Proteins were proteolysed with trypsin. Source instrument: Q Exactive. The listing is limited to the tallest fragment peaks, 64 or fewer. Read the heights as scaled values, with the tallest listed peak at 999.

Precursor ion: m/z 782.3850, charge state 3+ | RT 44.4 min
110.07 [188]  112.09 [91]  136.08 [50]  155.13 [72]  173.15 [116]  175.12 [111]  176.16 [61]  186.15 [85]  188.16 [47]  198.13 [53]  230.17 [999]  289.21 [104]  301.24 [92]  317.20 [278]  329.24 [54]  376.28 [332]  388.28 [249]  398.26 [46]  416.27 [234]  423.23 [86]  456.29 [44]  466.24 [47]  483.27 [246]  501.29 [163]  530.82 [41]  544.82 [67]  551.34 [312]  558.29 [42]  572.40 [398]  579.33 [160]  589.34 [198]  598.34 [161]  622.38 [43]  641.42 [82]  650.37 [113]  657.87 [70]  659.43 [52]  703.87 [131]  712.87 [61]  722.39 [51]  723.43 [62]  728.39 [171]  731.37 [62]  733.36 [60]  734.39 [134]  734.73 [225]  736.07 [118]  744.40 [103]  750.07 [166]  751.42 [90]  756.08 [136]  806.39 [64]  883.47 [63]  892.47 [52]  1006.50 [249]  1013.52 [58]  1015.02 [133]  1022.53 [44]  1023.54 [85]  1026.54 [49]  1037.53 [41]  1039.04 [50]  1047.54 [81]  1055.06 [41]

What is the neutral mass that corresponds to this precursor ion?
2344.133 Da; that is (m/z − 1.00728) times 3.

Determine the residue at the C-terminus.
K, lysine.

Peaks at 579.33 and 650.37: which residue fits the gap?
The gap equals 71.04 and corresponds to alanine (A), which has a residue mass of 71.04.

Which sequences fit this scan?
(+229.16)-SVYATM(+15.99)GDHENRS(+79.97)PVK(+229.16)
Certainty: highly likely

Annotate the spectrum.
376.28 = y1 | 572.40 = y3 | 317.20 = b1 | 416.27 = b2 | 579.33 = b3 | 650.37 = b4 | 751.42 = b5 | 641.42 = y4-H3PO4 | 456.29 = y6-H3PO4²⁺ | 589.34 = y8-H3PO4²⁺ | 398.26 = b2-H2O | 1006.50 = b8-CH4SO | 289.21 = a1 | 388.28 = a2 | 551.34 = a3 | 622.38 = a4 | 110.07 = imm(H) | 112.09 = imm(R-NH3) | 136.08 = imm(Y) | 230.17 = cleaved tag